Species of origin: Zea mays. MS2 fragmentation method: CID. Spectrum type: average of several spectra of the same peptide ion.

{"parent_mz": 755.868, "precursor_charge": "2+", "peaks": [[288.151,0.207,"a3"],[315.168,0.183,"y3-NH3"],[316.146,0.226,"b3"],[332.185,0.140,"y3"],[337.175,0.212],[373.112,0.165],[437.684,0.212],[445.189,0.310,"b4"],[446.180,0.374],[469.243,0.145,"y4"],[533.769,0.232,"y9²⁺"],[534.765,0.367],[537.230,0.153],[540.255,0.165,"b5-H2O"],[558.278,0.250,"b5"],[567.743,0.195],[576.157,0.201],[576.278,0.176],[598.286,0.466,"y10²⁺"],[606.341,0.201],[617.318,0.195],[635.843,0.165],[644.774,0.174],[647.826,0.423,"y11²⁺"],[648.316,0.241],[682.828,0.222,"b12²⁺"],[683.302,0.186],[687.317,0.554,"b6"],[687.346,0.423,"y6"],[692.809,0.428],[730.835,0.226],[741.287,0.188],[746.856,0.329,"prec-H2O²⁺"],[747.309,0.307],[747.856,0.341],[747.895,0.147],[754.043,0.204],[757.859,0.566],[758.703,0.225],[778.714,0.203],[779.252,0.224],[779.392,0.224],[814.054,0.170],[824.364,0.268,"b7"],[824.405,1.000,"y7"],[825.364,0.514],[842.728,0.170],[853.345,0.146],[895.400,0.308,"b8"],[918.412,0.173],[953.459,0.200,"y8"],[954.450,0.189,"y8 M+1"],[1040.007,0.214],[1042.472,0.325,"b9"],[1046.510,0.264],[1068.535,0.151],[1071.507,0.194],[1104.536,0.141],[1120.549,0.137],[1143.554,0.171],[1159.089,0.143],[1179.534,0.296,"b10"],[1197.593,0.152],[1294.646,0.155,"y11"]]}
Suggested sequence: SEVELEHAFHQGK [0.99]
Monoisotopic mass: 1509.7212 Da
Intensity explained: 43%
Bonds covered: 10 of 12
Residues whose order the peaks leave open: S1-E2, Q11-G12